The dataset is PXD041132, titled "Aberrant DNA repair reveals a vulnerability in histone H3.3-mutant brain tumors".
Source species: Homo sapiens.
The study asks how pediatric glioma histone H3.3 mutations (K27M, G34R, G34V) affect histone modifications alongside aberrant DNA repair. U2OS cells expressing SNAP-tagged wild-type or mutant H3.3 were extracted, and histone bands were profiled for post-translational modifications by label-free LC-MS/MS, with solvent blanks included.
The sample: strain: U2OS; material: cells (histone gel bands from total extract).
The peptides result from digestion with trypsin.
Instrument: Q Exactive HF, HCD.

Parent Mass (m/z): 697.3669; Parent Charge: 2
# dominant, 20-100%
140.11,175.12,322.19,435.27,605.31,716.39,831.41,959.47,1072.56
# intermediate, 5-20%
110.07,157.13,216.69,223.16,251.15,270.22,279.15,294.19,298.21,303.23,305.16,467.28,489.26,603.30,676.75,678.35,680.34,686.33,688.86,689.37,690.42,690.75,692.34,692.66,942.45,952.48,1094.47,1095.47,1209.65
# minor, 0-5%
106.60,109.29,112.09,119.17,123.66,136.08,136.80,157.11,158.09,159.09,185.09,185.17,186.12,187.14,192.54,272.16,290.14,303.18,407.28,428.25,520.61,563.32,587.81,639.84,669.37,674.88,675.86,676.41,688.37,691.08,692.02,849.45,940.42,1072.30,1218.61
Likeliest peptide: K[Propionyl]HIQDLNWQR 90%
PTMs: propionylation on K1 | Calculated monoisotopic mass: 1392.7262 Da | Mass error: -5.0 ppm | Explained intensity: 66% | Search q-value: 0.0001 | From protein: Pre-mRNA-splicing factor SPF27 (BCAS2, O75934) | Protein positions: 158-167 | Precursor neutral mass: 1392.719 Da | Order taken from the database: none
Ion assignments: {"322.19": "b2", "1072.56": "y8", "959.47": "y7", "605.31": "y9(2+)", "175.12": "y1", "435.27": "b3", "831.41": "y6", "716.39": "y5", "678.35": "b5", "110.07": "imm(H)", "294.19": "a2", "305.16": "b2-NH3", "688.86": "p-NH3(2+)", "489.26": "y3", "223.16": "int(HI-CO)", "157.13": "a1", "942.45": "y7-NH3", "251.15": "int(HI)", "603.30": "y4", "303.18": "y2", "158.09": "y1-NH3", "688.37": "p-H2O(2+)", "407.28": "a3", "112.09": "imm(R-NH3)", "159.09": "imm(W)", "157.11": "y1-H2O"}